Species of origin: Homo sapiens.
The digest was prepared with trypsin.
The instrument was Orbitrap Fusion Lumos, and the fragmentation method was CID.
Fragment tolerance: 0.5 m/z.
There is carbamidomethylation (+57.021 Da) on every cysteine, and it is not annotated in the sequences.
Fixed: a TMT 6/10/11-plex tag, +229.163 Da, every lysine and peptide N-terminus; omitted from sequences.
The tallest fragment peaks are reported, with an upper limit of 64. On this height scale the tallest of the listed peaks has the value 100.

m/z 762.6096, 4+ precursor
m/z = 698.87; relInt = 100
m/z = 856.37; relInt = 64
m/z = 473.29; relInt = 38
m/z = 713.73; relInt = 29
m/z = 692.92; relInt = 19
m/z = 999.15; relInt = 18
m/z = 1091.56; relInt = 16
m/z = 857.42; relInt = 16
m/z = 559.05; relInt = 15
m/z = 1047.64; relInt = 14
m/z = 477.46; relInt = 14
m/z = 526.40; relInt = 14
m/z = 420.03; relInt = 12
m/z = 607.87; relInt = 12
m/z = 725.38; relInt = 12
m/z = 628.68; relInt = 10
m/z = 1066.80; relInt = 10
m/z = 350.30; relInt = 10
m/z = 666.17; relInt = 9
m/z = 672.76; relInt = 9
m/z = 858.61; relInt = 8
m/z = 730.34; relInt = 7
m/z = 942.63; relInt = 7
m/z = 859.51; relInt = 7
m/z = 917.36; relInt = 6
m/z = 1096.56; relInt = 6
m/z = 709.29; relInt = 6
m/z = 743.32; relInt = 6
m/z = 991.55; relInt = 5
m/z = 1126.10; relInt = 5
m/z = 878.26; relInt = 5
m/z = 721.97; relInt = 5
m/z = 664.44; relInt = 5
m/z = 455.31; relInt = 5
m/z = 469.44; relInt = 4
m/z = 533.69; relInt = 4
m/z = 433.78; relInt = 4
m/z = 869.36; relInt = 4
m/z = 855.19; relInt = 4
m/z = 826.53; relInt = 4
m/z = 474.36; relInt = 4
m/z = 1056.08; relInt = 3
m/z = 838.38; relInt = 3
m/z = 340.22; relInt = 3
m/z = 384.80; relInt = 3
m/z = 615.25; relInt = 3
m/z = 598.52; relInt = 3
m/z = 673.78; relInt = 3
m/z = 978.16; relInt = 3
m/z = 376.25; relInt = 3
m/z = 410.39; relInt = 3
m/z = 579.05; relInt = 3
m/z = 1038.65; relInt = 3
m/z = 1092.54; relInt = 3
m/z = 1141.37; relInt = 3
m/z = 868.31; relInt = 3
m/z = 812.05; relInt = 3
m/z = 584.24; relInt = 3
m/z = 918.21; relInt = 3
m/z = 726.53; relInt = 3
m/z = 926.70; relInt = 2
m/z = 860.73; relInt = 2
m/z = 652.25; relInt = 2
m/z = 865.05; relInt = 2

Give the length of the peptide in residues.
22 amino acid residues.

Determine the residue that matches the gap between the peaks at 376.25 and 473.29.
Measured gap 97.04 versus residue mass 97.05: a match to proline (P).

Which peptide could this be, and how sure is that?
LSEPSLPIEDS[Phospho]QDLYNAS[Phospho]PEPK
Confidence: almost certain

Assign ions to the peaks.
- 376.25: y(1)
- 473.29: y(2)
- 350.30: y(4)++
- 526.40: y(7)++
- 607.87: y(8)++
- 869.36: y(12)++
- 991.55: y(14)++
- 1096.56: y(16)++
- 743.32: b(5)
- 856.37: b(6)
- 1066.80: b(8)
- 1091.56: b(17)++
- 384.80: y(5)-H3PO4++
- 672.76: y(10)-H3PO4++
- 725.38: b(5)-H2O
- 838.38: b(6)-H2O
- 812.05: b(13)-H3PO4++
- 1126.10: b(18)-H3PO4++
- 477.46: y(7)-H3PO4++ or b(7)++
- 559.05: b(3) or y(8)-H3PO4++
- 999.15: b(15)++ or y(15)-H3PO4++
- 474.36: y(2) isotope
- 726.53: b(5)-H2O isotope
- 857.42: b(6) isotope

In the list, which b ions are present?
b5, b6, b8 and b17.

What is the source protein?
Claspin (CLSPN, Q9HAW4), residues 829 to 850.